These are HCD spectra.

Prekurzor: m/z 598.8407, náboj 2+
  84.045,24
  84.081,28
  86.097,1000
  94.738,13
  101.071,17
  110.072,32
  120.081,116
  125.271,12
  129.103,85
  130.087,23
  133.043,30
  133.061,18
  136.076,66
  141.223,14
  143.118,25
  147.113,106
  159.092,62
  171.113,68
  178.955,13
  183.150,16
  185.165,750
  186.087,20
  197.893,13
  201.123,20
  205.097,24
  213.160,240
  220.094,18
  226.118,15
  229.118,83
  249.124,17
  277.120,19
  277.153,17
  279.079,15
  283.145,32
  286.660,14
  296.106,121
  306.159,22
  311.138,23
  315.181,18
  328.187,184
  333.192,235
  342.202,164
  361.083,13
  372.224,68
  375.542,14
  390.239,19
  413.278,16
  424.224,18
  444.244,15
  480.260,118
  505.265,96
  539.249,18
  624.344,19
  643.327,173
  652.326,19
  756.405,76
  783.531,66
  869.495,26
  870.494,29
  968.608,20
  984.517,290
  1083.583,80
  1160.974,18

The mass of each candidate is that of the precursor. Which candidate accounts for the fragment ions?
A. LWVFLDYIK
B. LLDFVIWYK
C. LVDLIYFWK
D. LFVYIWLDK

C fits best. Match counts for b and y ions: 2 for A, 3 for B, 10 for C and 2 for D.

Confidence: near certain
Ion assignments:
imm. L/I: 86.097
a2: 185.165
y7: 984.517
b2: 213.160
y2: 333.192
b3: 328.187
y4: 643.327
int(DLI): 342.202
y3: 480.260
imm. F: 120.081
y1: 147.113
int(DLIY): 505.265
y1-H2O: 129.103
int(DL): 229.118
y8: 1083.583
y5: 756.405
imm. Y: 136.076
imm. W: 159.092
int(YF-CO): 283.145
imm. K-NH3: 84.081
y6: 869.495
y1-NH3: 130.087
int(YF): 311.138
int(DL-CO): 201.123
int(LIY): 390.239
int(IYF): 424.224
y2-H2O: 315.181
int(IY): 277.153